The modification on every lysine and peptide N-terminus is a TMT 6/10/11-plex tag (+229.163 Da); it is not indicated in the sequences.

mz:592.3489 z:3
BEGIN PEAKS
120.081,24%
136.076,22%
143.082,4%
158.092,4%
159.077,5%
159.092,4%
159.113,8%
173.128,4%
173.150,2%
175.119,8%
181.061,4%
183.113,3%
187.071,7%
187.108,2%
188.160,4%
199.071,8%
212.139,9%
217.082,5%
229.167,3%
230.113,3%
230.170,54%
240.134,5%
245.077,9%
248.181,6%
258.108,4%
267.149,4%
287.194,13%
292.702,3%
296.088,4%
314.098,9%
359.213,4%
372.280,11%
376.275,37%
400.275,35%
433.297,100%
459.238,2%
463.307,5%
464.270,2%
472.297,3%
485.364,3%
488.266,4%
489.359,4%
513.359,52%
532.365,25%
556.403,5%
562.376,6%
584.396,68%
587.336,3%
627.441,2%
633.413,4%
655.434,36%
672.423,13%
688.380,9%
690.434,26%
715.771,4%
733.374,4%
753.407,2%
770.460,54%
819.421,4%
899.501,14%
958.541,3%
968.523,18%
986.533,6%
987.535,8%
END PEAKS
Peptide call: unidentified
Observed mass: 1774.025 Da

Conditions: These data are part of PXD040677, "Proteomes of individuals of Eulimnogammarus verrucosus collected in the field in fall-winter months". The sample was sourced from Eulimnogammarus verrucosus. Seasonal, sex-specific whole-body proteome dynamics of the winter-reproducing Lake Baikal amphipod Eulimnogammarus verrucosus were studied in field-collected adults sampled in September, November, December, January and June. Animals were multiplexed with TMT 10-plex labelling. Whole animals ground in liquid nitrogen, SDS lysis, SP3 reduction, alkylation, trypsin digestion and TMT 10-plex labelling; nano-UPLC C18 reversed-phase 150 min gradient, Q Exactive HF, HCD; MaxQuant processing. Conditions of this sample: material: whole body; setting: lake littoral, field collected. Cleavage enzyme: trypsin. Tandem mass spectra were obtained on Q Exactive HF. Note that fragments of known charge are reported as if singly charged.